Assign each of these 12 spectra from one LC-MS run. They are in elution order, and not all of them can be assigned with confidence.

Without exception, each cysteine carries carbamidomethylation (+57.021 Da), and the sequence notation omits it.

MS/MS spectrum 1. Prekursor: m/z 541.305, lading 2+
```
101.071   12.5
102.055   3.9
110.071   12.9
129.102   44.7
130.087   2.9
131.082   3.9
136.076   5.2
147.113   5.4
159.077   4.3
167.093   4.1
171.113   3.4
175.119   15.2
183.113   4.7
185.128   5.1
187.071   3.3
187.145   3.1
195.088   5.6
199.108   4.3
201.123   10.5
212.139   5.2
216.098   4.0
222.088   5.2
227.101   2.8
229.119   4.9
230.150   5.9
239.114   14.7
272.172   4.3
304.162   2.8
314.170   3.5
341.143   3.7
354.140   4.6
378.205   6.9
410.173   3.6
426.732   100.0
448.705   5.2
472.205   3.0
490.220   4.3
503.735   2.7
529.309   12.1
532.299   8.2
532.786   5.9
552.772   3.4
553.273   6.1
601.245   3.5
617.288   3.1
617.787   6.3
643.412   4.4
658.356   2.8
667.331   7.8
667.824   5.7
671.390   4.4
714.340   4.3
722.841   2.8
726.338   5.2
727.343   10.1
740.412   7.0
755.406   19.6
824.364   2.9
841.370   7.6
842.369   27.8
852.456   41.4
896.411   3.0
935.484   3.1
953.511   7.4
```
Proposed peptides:
1) KTPPEPGSLR (98%)
Monoisotopic mass: 1080.5928 Da
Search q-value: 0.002
Measured neutral mass: 1080.595 Da
Interpreted peaks: imm E 102.055, int. TP-CO 171.113, y1 175.119, int. SL-H2O 183.113, int. TP 199.108, int. SL 201.123, b2-H2O 212.139, int. PE 227.101, b2 230.150, y7++ 378.205, y8++ 426.732, y5 529.309, prec-H2O++ 532.299, prec-NH3++ 532.786, y6 658.356, y7 755.406, y8 852.456, y9-H2O 935.484, y9 953.511

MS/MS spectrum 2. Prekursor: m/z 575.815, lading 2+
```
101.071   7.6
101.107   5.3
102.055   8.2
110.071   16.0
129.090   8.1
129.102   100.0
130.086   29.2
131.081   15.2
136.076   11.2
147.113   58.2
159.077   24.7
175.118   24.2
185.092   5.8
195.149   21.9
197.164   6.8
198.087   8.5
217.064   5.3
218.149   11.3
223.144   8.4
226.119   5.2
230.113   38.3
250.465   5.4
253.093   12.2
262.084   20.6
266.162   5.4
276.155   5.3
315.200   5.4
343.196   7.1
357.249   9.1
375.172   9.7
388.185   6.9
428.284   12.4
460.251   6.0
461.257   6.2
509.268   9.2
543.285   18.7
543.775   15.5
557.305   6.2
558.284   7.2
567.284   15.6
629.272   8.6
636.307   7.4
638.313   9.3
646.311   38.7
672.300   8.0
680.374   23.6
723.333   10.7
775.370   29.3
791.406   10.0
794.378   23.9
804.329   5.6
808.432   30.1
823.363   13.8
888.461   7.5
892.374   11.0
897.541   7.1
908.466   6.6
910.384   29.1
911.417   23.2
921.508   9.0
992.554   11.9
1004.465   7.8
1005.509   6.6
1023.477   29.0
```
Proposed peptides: unassigned
Measured neutral mass: 1149.615 Da
Several fragments fit a peptide of similar m/z: M[Oxidation]NIHEYQAK (2+), giving y1 147.113, y2 218.149, b2 262.084, b3 375.172, y4 509.268, y5 638.313, y6 775.370, y7 888.461

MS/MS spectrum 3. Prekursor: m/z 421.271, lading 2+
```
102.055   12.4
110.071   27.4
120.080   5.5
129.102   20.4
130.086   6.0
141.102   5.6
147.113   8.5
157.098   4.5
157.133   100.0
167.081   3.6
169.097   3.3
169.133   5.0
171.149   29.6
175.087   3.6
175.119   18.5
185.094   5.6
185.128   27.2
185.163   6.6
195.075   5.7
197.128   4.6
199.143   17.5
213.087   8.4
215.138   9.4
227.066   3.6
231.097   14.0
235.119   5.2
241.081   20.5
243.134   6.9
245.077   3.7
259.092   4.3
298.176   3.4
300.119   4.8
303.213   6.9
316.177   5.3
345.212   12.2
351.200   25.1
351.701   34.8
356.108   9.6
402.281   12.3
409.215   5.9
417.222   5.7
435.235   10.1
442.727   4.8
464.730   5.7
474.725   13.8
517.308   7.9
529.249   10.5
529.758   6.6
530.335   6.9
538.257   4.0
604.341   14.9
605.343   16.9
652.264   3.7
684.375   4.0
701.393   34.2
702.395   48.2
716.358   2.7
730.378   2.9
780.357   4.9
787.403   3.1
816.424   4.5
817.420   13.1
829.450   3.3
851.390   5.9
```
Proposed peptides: unidentified
Measured neutral mass: 840.527 Da
Several fragments fit a peptide of similar m/z: ALEEDPSDVKR (3+), giving y1 175.119, b2 185.128, y2 303.213, y3 402.281, y4 517.308, y5 604.341, y6 701.393, y7 816.424

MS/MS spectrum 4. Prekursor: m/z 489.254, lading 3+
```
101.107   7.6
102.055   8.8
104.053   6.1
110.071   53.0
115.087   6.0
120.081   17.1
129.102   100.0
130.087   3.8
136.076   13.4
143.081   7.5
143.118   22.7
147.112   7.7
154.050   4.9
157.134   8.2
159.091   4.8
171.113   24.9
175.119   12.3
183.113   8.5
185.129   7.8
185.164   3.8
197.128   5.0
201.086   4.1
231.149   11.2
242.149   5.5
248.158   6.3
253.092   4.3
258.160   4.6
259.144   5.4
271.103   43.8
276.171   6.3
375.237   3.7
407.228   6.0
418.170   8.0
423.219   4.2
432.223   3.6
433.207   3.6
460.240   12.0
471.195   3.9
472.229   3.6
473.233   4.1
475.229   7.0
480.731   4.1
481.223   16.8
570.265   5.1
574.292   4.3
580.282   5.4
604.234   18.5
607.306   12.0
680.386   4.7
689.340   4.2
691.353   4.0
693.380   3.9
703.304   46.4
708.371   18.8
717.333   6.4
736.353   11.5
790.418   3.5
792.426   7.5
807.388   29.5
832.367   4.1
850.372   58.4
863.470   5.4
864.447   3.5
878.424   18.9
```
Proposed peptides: no reliable match
Measured neutral mass: 1464.740 Da
Several fragments fit a peptide of similar m/z: VAAEFPDTK (2+), giving y1 147.112, b2 171.113, b3 242.149, y2 248.158, y4 460.240, y5 607.306, y6 736.353, y7 807.388, y8 878.424

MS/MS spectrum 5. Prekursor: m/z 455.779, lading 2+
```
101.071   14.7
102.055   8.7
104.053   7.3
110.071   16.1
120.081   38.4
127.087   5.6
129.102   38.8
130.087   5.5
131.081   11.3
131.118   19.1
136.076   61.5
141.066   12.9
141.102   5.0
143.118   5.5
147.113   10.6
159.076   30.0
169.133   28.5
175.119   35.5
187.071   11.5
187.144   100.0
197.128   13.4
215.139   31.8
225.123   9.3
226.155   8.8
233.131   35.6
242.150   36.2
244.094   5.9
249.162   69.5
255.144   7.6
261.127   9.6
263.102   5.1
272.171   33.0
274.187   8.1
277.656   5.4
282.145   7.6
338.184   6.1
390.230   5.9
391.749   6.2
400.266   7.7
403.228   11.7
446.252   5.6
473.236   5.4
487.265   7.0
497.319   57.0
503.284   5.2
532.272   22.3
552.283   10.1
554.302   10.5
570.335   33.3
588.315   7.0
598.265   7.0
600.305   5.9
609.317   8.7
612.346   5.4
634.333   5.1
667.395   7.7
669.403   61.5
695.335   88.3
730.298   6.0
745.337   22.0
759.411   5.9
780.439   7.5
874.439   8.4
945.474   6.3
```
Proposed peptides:
1) LQVGGLAPR (75%)
Measured neutral mass: 909.543 Da
Interpreted peaks: imm Q 101.071, y1 175.119, b2-NH3 225.123, b2 242.150, y2-NH3 255.144, y2 272.171, y6 570.335, y7 669.403, y8-NH3 780.439
Apparently also in the isolation window: M[Oxidation]LSAADFDPKPR (3+), giving b2 261.127, y3 400.266, y4 497.319, y5 612.346, y6 759.411, y7 874.439, y8 945.474

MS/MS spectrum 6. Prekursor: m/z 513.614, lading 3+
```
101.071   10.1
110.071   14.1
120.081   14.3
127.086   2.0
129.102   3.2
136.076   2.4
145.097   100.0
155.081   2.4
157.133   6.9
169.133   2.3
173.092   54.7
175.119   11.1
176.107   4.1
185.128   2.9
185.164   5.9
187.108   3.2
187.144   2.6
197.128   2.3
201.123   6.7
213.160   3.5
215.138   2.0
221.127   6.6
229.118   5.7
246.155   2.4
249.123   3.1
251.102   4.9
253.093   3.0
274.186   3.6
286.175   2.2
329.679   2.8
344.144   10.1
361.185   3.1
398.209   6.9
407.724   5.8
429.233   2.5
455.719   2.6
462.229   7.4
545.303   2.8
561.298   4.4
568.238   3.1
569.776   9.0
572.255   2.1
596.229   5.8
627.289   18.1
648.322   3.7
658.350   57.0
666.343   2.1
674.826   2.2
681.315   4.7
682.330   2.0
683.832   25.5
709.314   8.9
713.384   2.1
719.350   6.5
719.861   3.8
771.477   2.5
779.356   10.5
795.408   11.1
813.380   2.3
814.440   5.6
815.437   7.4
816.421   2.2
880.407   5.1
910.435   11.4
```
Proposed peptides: unassigned
Measured neutral mass: 1537.820 Da
Several fragments fit a peptide of similar m/z: TALDDIDHPVTGER (3+), giving b2 173.092, y1 175.119, b3 286.175, y3 361.185, y4 462.229, y5 561.298, y6 658.350, y7 795.408, y8 910.435

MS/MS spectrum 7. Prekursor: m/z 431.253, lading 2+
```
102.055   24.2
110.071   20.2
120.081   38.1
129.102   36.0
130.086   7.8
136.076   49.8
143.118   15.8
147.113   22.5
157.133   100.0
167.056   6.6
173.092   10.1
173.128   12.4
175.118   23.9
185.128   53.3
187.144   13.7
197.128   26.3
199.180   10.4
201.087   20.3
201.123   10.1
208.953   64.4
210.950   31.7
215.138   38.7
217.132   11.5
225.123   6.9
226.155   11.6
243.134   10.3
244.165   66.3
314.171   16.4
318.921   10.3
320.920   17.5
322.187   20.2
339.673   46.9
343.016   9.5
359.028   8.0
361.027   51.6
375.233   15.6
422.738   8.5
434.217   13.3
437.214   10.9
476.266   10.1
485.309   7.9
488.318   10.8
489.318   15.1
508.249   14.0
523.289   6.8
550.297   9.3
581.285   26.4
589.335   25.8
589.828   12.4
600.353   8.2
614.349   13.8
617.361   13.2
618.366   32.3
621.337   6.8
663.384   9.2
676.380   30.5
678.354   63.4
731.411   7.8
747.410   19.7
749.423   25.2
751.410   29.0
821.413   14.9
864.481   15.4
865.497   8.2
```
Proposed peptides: no peptide assigned
Measured neutral mass: 860.491 Da

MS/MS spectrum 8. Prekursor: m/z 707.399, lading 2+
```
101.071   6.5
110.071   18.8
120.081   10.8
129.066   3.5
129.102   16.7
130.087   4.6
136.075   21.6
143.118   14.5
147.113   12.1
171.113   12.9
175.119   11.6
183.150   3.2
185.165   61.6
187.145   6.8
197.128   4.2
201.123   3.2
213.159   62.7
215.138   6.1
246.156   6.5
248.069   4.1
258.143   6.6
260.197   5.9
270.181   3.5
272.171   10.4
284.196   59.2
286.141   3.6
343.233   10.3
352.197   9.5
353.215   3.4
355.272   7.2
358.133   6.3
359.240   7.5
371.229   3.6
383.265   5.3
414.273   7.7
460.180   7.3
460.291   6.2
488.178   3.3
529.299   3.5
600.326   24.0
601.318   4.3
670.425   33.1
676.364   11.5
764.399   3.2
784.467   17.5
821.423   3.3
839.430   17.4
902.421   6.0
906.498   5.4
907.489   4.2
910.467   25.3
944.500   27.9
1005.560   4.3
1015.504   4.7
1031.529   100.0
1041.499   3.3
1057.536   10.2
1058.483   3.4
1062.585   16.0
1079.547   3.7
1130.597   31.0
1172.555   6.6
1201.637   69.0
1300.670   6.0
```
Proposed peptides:
1) IVAVSCNPLTLAR (99%)
Monoisotopic mass: 1412.7810 Da
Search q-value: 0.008
Measured neutral mass: 1412.783 Da
Interpreted peaks: int. VA-CO 143.118, int. VA 171.113, y1 175.119, a2 185.165, int. LT-CO 187.145, int. LT-H2O 197.128, b2 213.159, int. LT 215.138, y2 246.156, int. SC 248.069, int. AVS 258.143, int. VAV 270.181, b3 284.196, a4 355.272, y3 359.240, b4 383.265, y4 460.291, y11++ 601.318, y6 670.425, y7 784.467, y8 944.500, y9 1031.529, y10 1130.597, y11 1201.637
Apparently also in the isolation window: AGNDFAYFDAPVK (2+), giving b2 129.066, y1 147.113, y3 343.233, b4 358.133, y4 414.273, y5 529.299, y6 676.364, y7 839.430, y8 910.467, y9 1057.536, y10 1172.555

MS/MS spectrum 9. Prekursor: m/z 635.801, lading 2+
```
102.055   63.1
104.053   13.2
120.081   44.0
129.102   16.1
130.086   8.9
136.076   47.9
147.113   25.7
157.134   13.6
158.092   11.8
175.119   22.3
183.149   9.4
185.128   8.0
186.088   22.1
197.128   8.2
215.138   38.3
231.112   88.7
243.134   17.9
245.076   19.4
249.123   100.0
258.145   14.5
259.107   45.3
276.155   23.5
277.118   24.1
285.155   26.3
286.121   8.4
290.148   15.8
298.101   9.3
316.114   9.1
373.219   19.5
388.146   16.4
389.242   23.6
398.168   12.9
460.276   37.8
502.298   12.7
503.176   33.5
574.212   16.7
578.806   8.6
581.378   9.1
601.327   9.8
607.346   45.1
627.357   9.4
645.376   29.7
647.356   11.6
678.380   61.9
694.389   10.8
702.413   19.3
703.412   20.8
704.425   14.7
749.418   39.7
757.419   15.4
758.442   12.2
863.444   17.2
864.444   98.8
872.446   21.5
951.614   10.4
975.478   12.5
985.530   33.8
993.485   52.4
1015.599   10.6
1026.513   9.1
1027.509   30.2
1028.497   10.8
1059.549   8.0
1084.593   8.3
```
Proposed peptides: unknown
Measured neutral mass: 1269.587 Da

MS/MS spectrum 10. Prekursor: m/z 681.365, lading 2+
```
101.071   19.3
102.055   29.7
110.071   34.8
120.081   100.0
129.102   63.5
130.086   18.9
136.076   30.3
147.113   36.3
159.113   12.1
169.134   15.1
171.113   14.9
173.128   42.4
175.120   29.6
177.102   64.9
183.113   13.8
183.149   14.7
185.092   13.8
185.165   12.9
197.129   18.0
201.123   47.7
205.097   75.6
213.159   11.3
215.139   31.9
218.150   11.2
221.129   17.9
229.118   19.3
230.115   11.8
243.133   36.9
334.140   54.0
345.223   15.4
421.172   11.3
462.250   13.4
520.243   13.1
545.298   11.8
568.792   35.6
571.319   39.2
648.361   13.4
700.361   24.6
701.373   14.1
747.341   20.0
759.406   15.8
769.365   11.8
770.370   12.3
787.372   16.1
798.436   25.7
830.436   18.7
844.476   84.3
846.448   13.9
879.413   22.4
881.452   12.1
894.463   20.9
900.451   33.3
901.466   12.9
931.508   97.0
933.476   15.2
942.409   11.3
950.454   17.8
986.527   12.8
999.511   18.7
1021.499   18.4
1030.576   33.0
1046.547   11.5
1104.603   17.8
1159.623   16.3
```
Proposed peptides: no confident match
Measured neutral mass: 1360.715 Da

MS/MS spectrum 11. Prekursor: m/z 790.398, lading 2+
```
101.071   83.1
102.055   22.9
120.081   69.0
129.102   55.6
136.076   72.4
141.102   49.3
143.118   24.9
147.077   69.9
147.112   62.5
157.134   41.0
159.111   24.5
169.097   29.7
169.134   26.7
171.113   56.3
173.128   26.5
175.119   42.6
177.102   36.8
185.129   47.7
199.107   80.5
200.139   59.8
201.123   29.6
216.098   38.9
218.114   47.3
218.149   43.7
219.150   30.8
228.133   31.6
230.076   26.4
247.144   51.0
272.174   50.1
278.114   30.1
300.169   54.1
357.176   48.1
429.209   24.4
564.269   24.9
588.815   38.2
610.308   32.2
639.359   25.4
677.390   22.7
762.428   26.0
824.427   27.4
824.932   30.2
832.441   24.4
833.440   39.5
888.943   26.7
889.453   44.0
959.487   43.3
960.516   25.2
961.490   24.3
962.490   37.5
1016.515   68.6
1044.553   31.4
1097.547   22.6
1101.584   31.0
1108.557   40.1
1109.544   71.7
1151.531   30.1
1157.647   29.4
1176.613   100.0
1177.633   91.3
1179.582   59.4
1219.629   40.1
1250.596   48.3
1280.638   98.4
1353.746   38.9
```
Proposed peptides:
1) IWTYGPDMVAGLTR (80%)
Measured neutral mass: 1578.781 Da
Interpreted peaks: imm Y 136.076, y1 175.119, a2 272.174, b2 300.169, y9 959.487, y10 1016.515, y11 1179.582, y12 1280.638

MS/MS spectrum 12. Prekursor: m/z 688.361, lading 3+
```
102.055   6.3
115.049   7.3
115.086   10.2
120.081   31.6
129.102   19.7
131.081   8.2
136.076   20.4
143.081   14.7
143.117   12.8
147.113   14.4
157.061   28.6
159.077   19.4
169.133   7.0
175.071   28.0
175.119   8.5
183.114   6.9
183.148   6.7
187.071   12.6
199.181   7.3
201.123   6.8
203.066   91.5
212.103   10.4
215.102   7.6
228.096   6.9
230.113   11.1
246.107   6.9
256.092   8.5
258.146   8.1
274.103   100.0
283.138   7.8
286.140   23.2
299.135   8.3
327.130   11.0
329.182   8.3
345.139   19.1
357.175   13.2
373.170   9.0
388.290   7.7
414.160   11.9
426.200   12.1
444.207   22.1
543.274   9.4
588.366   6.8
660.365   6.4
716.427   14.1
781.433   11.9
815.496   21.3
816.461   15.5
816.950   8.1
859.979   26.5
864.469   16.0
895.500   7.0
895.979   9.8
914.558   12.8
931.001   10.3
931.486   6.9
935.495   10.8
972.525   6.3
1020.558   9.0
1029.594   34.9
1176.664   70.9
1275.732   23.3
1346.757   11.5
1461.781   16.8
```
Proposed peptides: unidentified
Measured neutral mass: 2062.061 Da

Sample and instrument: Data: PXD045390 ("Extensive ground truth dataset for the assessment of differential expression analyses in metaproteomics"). The peptides come from proteins digested with trypsin. How were the spectra acquired? On Orbitrap Exploris 480, using HCD.